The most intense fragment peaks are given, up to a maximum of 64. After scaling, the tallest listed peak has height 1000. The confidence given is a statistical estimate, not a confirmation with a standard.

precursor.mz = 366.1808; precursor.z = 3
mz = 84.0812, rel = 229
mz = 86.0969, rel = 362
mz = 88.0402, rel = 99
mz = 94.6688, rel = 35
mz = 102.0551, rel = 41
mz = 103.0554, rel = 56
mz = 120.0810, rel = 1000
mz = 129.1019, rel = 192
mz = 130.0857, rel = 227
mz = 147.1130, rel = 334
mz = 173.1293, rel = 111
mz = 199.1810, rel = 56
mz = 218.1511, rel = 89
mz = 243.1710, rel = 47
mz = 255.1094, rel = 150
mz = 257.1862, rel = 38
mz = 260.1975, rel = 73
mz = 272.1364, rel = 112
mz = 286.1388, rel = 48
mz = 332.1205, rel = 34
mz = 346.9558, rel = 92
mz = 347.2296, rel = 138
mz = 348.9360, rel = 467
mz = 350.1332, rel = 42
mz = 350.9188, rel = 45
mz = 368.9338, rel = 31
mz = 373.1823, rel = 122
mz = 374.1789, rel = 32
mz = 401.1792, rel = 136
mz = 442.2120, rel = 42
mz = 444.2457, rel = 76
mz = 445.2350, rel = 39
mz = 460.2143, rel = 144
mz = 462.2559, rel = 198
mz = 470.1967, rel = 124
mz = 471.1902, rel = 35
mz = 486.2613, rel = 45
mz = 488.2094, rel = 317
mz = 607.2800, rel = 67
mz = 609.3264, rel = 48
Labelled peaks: 147.1130 -> y1 +K; 260.1975 -> y2 +L; 347.2296 -> y3 +S; 462.2559 -> y4 +D; 609.3264 -> y5 +F; 272.1364 -> b2 +DR; 401.1792 -> b3 +E; 488.2094 -> b4 +S; 129.1019 -> y1-H2O; 130.0857 -> y1-NH3; 243.1710 -> y2-NH3; 444.2457 -> y4-H2O; 445.2350 -> y4-NH3; 255.1094 -> b2-NH3; 470.1967 -> b4-H2O; 88.0402 -> a1; 373.1823 -> a3; 460.2143 -> a4; 350.1332 -> int SFD; 84.0812 -> K-NH3 immonium; 86.0969 -> L/I immonium; 102.0551 -> E immonium; 120.0810 -> F immonium
Peptide: DRESFDSLK
Conf.: 99%
Monoisotopic mass: 1095.5197 Da; Backbone bonds with an ion: 7 of 8; Precursor neutral mass: 1095.521 Da; Order not shown by the fragments: D1-R2

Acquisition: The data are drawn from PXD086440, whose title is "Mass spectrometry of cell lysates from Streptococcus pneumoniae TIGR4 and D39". Species listed for the study: Streptococcus pneumoniae TIGR4 and Streptococcus pneumoniae D39. Experimental condition: strain: TIGR4; genotype: wild type; material: cell lysate; extract: size-exclusion fractions 4-5, >10 kDa, SDS-PAGE band. Digestion protease: trypsin. The experiment used Q Exactive HF as its mass spectrometer.